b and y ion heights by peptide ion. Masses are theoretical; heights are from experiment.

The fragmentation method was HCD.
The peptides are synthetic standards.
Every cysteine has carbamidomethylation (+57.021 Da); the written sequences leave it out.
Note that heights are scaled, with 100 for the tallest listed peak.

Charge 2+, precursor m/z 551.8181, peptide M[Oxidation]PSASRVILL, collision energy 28
132.1019 38 y1
245.0954 63 b2
245.1860 79 y2
323.6525 7 b6²⁺
332.1275 12 b3
358.2700 3 y3
373.1867 48 b7²⁺
403.1646 5 b4
429.7287 100 b8²⁺
478.3004 40 y9²⁺
486.2708 94 b9²⁺
613.4396 5 y5
646.2977 5 b6
700.4716 40 y6
745.3661 30 b7
771.5087 59 y7
858.5407 84 y8
955.5935 80 y9
971.5342 22 b9

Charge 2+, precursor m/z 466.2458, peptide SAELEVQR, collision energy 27
159.0764 68 b2
175.1190 15 y1
288.1190 47 b3
303.1775 25 y2
322.6899 4 y5²⁺
387.2112 3 y6²⁺
401.2031 7 b4
402.2459 41 y3
422.7298 4 y7²⁺
530.2457 4 b5
531.2885 88 y4
644.3726 99 y5
773.4152 100 y6
844.4523 5 y7

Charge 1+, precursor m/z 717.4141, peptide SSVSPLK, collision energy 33
147.1128 17 y1
175.0713 3 b2
260.1969 10 y2
274.1397 7 b3
357.2496 100 y3
361.1718 12 b4
444.2816 41 y4
458.2245 8 b5
543.3501 7 y5
571.3086 4 b6
630.3821 2 y6